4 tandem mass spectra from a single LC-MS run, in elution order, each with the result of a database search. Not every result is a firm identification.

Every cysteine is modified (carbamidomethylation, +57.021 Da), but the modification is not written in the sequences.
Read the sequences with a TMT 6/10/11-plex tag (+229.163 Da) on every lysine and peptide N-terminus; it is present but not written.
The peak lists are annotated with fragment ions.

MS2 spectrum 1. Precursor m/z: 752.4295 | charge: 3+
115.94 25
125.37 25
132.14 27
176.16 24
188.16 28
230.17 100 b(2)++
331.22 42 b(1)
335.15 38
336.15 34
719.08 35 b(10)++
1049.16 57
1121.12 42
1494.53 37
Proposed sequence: TQLFSLFIQEAEKSR
Probability correct: 40%
Competing matches: -

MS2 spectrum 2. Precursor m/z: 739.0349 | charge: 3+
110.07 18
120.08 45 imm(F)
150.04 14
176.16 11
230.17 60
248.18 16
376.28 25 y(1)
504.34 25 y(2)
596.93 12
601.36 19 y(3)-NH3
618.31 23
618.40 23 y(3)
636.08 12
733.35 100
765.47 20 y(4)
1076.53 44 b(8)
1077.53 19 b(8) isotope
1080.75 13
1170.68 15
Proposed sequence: DASDDLDDLNFFNQK
Probability correct: 99%
Competing matches: -
Intensity explained: 43%
Protein's organism: Mus musculus

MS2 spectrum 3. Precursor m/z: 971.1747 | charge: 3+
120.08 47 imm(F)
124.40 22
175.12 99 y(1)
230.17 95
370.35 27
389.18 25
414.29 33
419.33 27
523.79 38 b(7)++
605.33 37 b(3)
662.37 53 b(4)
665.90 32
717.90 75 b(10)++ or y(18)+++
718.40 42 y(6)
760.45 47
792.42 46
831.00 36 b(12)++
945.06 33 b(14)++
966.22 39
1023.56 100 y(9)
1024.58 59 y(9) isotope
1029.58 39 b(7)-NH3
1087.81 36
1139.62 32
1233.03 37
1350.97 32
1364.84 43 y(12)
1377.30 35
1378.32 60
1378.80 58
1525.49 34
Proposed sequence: NNFGVREPYQILLDGTFCQAALR
Probability correct: 90%
Competing matches: -
Intensity explained: 49%
Protein's organism: Mus musculus

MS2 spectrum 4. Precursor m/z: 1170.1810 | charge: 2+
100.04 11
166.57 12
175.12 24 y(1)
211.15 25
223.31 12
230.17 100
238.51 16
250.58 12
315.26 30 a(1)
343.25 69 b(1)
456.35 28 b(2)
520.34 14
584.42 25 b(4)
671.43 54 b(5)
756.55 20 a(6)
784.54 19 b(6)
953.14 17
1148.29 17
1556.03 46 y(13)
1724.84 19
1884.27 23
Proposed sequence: LLGASLPLLSEEQLQLVMR
Probability correct: 90%
Competing matches: -
Intensity explained: 53%
Protein's organism: Mus musculus

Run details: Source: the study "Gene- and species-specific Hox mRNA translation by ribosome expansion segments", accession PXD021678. Organism of origin: Mus musculus. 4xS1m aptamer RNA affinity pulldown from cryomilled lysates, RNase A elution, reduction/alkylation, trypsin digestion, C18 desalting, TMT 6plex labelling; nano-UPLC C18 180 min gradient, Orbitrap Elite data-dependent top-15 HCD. Recorded for this sample: strain: FVB; material: embryo lysate; time: embryonic day 11.5; extract: 4xS1m aptamer RNA pulldown, RNase A eluate. The digesting enzyme was trypsin. Acquired on LTQ Orbitrap Elite with HCD. MS2 resolution: low (0.5 m/z tolerance).